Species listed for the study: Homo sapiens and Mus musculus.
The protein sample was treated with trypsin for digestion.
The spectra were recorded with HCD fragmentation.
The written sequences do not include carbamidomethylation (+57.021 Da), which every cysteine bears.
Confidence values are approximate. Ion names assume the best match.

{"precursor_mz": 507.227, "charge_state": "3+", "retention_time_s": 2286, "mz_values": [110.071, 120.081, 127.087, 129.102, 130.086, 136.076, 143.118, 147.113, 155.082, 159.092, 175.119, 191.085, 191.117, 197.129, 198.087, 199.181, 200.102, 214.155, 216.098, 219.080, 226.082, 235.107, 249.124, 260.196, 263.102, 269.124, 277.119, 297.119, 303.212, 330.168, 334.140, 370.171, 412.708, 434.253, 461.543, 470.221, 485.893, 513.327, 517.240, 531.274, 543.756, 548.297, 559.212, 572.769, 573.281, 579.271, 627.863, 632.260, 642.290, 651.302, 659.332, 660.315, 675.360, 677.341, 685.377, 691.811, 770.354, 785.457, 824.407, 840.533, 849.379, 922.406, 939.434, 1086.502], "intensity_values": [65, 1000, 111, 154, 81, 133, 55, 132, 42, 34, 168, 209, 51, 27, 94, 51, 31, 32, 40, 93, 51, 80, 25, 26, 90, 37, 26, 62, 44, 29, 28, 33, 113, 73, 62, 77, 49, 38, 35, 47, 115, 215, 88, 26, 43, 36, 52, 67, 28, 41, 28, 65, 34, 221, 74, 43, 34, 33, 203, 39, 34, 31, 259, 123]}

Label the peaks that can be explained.
175.12 is y1 +R; 303.21 is y2 +K; 434.25 is y3 +M; 548.30 is y4 +N; 677.34 is y5 +E; 824.41 is y6 +F; 412.71 is y6^2+; 939.43 is y7 +D; 470.22 is y7^2+; 1086.50 is y8 +F; 543.76 is y8^2+; 579.27 is y9^2+ +A; 651.30 is y11^2+ +GS; 219.08 is b2 +M[Oxidation]A; 531.27 is y4-NH3; 659.33 is y5-H2O; 660.32 is y5-NH3; 330.17 is y5-H2O^2+; 922.41 is y7-NH3; 642.29 is y11-H2O^2+; 155.08 is b2-CH4SO; 370.17 is b5-CH4SO; 517.24 is b6-CH4SO; 191.09 is a2; 485.89 is prec-CH4SO^3+; 198.09 is internal AGS-H2O; 216.10 is internal AGS; 235.11 is internal FD-CO; 249.12 is internal FE-CO; 263.10 is internal FD; 277.12 is internal FE; 334.14 is internal AFD; 120.08 is immonium F

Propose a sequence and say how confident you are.
M[Oxidation]AGSAFDFENMKR
ID confidence: 0.99

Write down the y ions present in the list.
y1, y2, y3, y4, y5, y6, y7, y8, y9 and y11.

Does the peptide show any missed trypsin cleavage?
1, on the C-terminal side of K12.

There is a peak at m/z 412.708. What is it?
m/z 412.708 is identified as y6^2+, representing the last 6 residues (FENMKR), charge 2+.

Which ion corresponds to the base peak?
m/z 120.081 is immonium F: the immonium ion of phenylalanine.